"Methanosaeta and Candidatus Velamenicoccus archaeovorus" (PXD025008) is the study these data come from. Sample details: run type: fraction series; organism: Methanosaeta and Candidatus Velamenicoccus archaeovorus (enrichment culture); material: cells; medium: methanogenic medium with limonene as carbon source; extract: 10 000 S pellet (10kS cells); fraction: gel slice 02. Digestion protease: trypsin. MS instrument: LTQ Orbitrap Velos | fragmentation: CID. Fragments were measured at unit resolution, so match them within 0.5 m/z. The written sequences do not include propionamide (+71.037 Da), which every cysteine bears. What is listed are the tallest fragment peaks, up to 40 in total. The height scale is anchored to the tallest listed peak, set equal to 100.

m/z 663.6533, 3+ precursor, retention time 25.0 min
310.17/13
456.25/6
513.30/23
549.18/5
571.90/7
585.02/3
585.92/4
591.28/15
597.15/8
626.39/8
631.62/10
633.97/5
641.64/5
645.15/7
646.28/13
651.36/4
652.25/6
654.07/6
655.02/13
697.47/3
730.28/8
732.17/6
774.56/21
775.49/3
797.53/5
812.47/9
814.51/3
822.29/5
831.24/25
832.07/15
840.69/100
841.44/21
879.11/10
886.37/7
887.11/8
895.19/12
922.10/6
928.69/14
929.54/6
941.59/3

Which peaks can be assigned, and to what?
m/z 310.17: y2
m/z 513.30: b5
m/z 774.56: y13++
m/z 831.24: y14++ or b15-H2O++
m/z 840.69: b15++
m/z 895.19: y15++
m/z 922.10: b16++

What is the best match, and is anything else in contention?
AEQLAQTHHTQAFTDYK (near certain, 99%)

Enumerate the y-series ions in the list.
y2, y13 and y15.

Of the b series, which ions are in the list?
b5, b15 and b16.